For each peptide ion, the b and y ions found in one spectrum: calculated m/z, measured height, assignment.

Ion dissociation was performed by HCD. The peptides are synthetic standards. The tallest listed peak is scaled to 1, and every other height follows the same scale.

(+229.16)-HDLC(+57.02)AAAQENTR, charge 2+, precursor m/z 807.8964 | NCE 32
175.119 : 0.22 y_1
367.229 : 0.44 b_1
390.210 : 0.22 y_3
449.226 : 0.11 b_6++
482.256 : 1.00 b_2
595.340 : 0.22 b_3
718.348 : 0.22 y_6
755.371 : 0.22 b_4
789.385 : 0.22 y_7
826.408 : 0.22 b_5
860.422 : 0.22 y_8
897.445 : 0.22 b_6
968.482 : 0.22 b_7
1020.453 : 0.33 y_9
1096.541 : 0.11 b_8
1133.537 : 0.89 y_10
1225.583 : 0.22 b_9
1248.564 : 0.78 y_11

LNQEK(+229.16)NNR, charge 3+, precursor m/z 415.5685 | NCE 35
175.119 : 0.24 y_1
228.134 : 0.14 b_2
289.162 : 0.10 y_2
380.735 : 0.52 y_4++
403.205 : 0.20 y_3
445.256 : 0.47 y_5++
509.286 : 0.78 y_6++
566.307 : 1.00 y_7++

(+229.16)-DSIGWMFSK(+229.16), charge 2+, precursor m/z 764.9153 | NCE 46
345.197 : 0.96 b_1
376.276 : 0.27 y_1
432.229 : 1.00 b_2
463.308 : 0.29 y_2
545.313 : 0.30 b_3
602.335 : 0.74 b_4
610.376 : 0.19 y_3
741.417 : 0.12 y_4
788.414 : 0.22 b_5
919.455 : 0.07 b_6
927.496 : 0.02 y_5
984.517 : 0.04 y_6
1066.523 : 0.01 b_7

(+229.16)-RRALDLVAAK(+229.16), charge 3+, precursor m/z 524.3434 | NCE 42
271.690 : 0.03 b_2++
307.208 : 0.04 b_3++
363.750 : 0.11 b_4++
376.276 : 0.34 y_1
386.271 : 0.06 b_1
421.264 : 1.00 b_5++
447.313 : 0.27 y_2
477.806 : 0.09 b_6++
527.340 : 0.07 b_7++
542.372 : 0.01 b_2
562.859 : 0.06 b_8++
593.379 : 0.02 y_9++
598.377 : 0.03 b_9++
617.418 : 0.15 y_4
726.494 : 0.02 b_4
730.502 : 0.28 y_5
841.521 : 0.03 b_5
845.529 : 0.01 y_6
958.613 : 0.01 y_7

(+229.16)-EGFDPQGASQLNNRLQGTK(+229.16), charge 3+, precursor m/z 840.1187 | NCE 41
359.213 : 0.26 b_1
376.276 : 0.18 y_1
388.247 : 0.03 y_5++
416.234 : 0.19 b_2
466.298 : 0.01 y_6++
477.323 : 0.05 y_2
523.319 : 0.02 y_7++
534.345 : 0.21 y_3
563.303 : 0.15 b_3
580.341 : 0.03 y_8++
636.883 : 0.02 y_9++
662.403 : 0.10 y_4
678.330 : 1.00 b_4
700.912 : 0.01 y_10++
744.428 : 0.02 y_11++
775.488 : 0.08 y_5
779.947 : 0.01 y_12++
808.458 : 0.04 y_13++
872.487 : 0.03 y_14++
903.441 : 0.04 b_6
921.013 : 0.25 y_15++
960.462 : 0.03 b_7
1031.500 : 0.02 b_8
1118.532 : 0.02 b_9
1159.674 : 0.02 y_8

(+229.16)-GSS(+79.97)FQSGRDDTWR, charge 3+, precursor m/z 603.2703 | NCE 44
175.119 : 1.00 y_1
287.192 : 0.16 b_1
361.198 : 0.13 y_2
374.224 : 0.12 b_2
453.215 : 0.02 y_7++
462.246 : 0.59 y_3
496.731 : 0.03 y_8++
560.760 : 0.03 y_9++
577.273 : 0.22 y_4
634.294 : 0.09 y_10++
692.300 : 0.13 y_5

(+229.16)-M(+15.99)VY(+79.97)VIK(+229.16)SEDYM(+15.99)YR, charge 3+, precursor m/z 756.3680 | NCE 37
175.119 : 1.00 y_1
338.182 : 0.37 y_2
377.206 : 0.32 b_1
476.274 : 0.13 b_2
485.218 : 0.04 y_3
644.861 : 0.27 b_6++
648.281 : 0.70 y_4
668.824 : 0.12 y_8++
688.377 : 0.09 b_7++
719.304 : 0.09 b_3
725.366 : 0.10 y_9++
752.898 : 0.23 b_8++
763.308 : 0.09 y_5
774.900 : 0.06 y_10++
810.411 : 0.45 b_9++
818.372 : 0.08 b_4
891.943 : 0.08 b_10++
896.415 : 0.06 y_11++
931.456 : 0.05 b_5
945.949 : 0.09 y_12++
965.461 : 0.06 b_11++
979.383 : 0.09 y_7

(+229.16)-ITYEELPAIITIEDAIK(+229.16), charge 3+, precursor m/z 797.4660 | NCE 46
343.254 : 0.19 b_1
376.276 : 0.60 y_1
444.302 : 0.17 b_2
489.360 : 0.22 y_2
560.397 : 0.21 y_3
607.365 : 0.16 b_3
675.424 : 0.12 y_4
736.408 : 0.39 b_4
804.466 : 0.11 y_5
865.450 : 1.00 b_5
917.551 : 0.03 y_6
978.535 : 0.52 b_6
1018.598 : 0.04 y_7
1075.587 : 0.04 b_7
1131.682 : 0.01 y_8
1146.624 : 0.14 b_8
1259.708 : 0.01 b_9

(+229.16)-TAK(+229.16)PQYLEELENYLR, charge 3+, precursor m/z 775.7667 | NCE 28
175.119 : 0.47 y_1
288.203 : 0.04 y_2
331.218 : 0.13 b_1
380.260 : 1.00 b_3++
402.255 : 0.08 b_2
428.786 : 0.03 b_4++
451.266 : 0.05 y_3
492.816 : 0.47 b_5++
565.309 : 0.35 y_4
574.347 : 0.58 b_6++
630.889 : 0.57 b_7++
695.411 : 0.49 b_8++
759.932 : 0.65 b_9++
783.894 : 0.08 y_12++
807.436 : 0.18 y_6
816.474 : 0.21 b_10++
880.995 : 0.36 b_11++
936.479 : 0.11 y_7
938.017 : 0.20 b_12++
962.523 : 0.07 y_13++
998.041 : 0.10 y_14++
1019.549 : 0.15 b_13++
1065.521 : 0.12 y_8
1076.091 : 0.14 b_14++
1178.605 : 0.09 y_9
1341.668 : 0.04 y_10